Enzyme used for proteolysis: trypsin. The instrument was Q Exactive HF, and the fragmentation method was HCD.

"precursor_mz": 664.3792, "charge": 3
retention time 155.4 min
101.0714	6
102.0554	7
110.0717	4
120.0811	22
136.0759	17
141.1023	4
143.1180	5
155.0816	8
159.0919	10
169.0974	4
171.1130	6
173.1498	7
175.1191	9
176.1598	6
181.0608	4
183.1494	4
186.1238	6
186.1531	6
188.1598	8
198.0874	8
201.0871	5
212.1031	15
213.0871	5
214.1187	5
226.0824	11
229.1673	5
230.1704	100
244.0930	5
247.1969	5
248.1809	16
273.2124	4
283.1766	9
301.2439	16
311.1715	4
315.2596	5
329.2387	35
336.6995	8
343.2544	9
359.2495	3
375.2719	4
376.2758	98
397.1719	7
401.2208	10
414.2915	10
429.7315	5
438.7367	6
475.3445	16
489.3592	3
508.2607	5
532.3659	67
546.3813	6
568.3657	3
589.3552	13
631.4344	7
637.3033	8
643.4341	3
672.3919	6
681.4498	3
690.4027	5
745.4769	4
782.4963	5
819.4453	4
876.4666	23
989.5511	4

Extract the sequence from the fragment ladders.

A precursor at m/z 664.3792 with charge 3+ means a neutral mass of 1990.116 Da.

Here is the y series, read from the C-terminus and starting from water plus a proton (19.018):
y1 376.2758: +357.2580 = K(+229.16)
y2 475.3445: +99.0687 = V
y3 532.3659: +57.0214 = G
y4 631.4344: +99.0685 = V
y5 745.4769: +114.0425 = N
Beyond the last y ion, up to the whole peptide (MH+): 1245.65 = an unassigned stretch

b ladder, read from the N-terminal end, beginning with a proton (1.007):
b1 329.2387: +328.2314 = V with the terminal +229.16
b3 589.3552: +260.1165 = possibly L/I + M(+15.99), or P + Y (order not shown)
b4 690.4027: +101.0475 = T
b5 819.4453: +129.0426 = E
b6 876.4666: +57.0213 = G
b7 989.5511: +113.0845 = L/I

Given the precursor mass, the b ion at 989.5511 and the y ion at 745.4769 break bonds that are 257.10 apart: possibly A + W, or C(+57.02) + P, or E + Q (order not shown)

That gives (tmt)-V<gap 260.1165>TEGL<gap 257.10>NVGVK(tmt); these steps do not settle the rest. Any L could be I.

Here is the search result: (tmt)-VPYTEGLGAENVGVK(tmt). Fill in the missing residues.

260.1165: PY, 260.116 by calculation
257.10: GAE, 257.101 by calculation
Whole peptide: calculated 1990.114 Da, measured 1990.116.

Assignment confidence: 99%
Annotated peaks: imm(E) = 102.0554 | imm(Y) = 136.0759 | internal GL-CO = 143.1180 | internal GL = 171.1130 | internal NV-CO = 186.1238 | internal AE = 201.0871 | internal NV = 214.1187 | internal EN-H2O = 226.0824 | tag ion = 230.1704 | internal EN = 244.0930 | a1 = 301.2439 | b1 = 329.2387 | y1-NH3 = 359.2495 | y1 = 376.2758 | y2 = 475.3445 | y3 = 532.3659 | b3 = 589.3552 | y4 = 631.4344 | b4-H2O = 672.3919 | b4 = 690.4027 | y5 = 745.4769 | b5 = 819.4453 | b6 = 876.4666 | b7 = 989.5511